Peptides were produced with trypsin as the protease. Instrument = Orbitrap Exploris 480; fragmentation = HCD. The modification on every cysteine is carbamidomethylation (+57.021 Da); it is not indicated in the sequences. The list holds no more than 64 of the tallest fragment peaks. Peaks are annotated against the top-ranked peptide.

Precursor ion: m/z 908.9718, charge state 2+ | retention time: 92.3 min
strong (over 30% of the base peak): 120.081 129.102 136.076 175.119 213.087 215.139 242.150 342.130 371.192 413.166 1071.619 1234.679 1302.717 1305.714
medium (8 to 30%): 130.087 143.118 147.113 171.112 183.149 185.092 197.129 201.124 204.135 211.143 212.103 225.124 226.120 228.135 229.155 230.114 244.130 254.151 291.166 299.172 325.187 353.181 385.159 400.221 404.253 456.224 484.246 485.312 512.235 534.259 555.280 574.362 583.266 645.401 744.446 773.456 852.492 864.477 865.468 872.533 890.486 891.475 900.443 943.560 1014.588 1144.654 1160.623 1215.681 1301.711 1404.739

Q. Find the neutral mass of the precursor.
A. 1815.929 Da, calculated as (m/z − 1.00728) × 2.

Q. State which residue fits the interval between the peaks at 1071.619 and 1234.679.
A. The spacing of 163.060 matches tyrosine (Y), whose residue mass is 163.063.

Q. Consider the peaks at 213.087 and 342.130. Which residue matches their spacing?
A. The difference is 129.043, which corresponds to glutamate (E), residue mass 129.043.

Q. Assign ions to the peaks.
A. 147.113 -> y1 +K | 204.135 -> y2 +G | 291.166 -> y3 +S | 404.253 -> y4 +L | 574.362 -> y6 +GI | 645.401 -> y7 +A | 773.456 -> y8 +Q | 943.560 -> y10 +AV | 1014.588 -> y11 +A | 1071.619 -> y12 +G | 1234.679 -> y13 +Y | 1305.714 -> y14 +A | 213.087 -> b2 +PD | 342.130 -> b3 +E | 413.166 -> b4 +A | 512.235 -> b5 +V | 583.266 -> b6 +A | 129.102 -> y1-18 | 130.087 -> y1-17 | 185.092 -> a2 | 555.280 -> a6 | 143.118 -> int AV-28 | 171.112 -> int AV | 201.124 -> int LS | 228.135 -> int VQ | 242.150 -> int AVA | 299.172 -> int AVQ | 371.192 -> int EAVA | 136.076 -> imm Y

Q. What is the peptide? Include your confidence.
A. PDEAVAYGAAVQAGILSGK
Conf.: 0.90

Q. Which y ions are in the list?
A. y1, y2, y3, y4, y6, y7, y8, y10, y11, y12, y13 and y14.

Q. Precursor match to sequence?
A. Expected m/z 908.9756; deviation -4.2 ppm.

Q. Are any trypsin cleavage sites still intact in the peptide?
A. No site was missed.

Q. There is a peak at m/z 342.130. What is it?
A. It is b3 at m/z 342.130: the first 3 residues (PDE), charge 1+.